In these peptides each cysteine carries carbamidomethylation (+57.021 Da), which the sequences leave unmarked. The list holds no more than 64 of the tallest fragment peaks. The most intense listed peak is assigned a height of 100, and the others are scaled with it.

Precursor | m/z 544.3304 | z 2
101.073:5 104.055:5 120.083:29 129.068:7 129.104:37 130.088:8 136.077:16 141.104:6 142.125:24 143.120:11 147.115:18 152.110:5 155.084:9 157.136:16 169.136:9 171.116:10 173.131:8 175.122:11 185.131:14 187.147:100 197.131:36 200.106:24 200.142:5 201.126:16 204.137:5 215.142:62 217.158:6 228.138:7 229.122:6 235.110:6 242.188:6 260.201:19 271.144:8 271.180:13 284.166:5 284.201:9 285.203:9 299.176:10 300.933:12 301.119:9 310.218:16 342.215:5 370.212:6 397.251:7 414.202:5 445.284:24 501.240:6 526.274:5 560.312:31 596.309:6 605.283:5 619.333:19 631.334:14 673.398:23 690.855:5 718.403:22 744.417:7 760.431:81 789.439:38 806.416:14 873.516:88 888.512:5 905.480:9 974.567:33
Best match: ITLSIDGQIK
Chance of being right: 99%
Next best: none
Modifications: none
Molecular formula: C48H86N12O16
Monoisotopic mass: 1086.6285 Da
Explained intensity: 59%
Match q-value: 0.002
Precursor neutral mass: 1086.646 Da
Fragment matches: Q immonium 101.073, y1-H2O 129.104, y1-NH3 130.088, y1 147.115, int LS-CO 173.131, a2 187.147, b2-H2O 197.131, int LS 201.126, b2 215.142, int ID 229.122, y2-H2O 242.188, y2 260.201, int GQI 299.176, int DGQ 301.119, b3-H2O 310.218, b4-H2O 397.251, int IDGQ 414.202, y4 445.284, y5 560.312, y6 673.398, y7 760.431, y8 873.516, y9 974.567

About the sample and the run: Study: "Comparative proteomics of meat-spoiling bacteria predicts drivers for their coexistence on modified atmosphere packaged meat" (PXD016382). Sample conditions: material: bacterial cells; medium: meat simulation medium; time: exponential growth phase. Enzyme: trypsin. Instrument used: Q Exactive HF-X. Fragmentation used: HCD.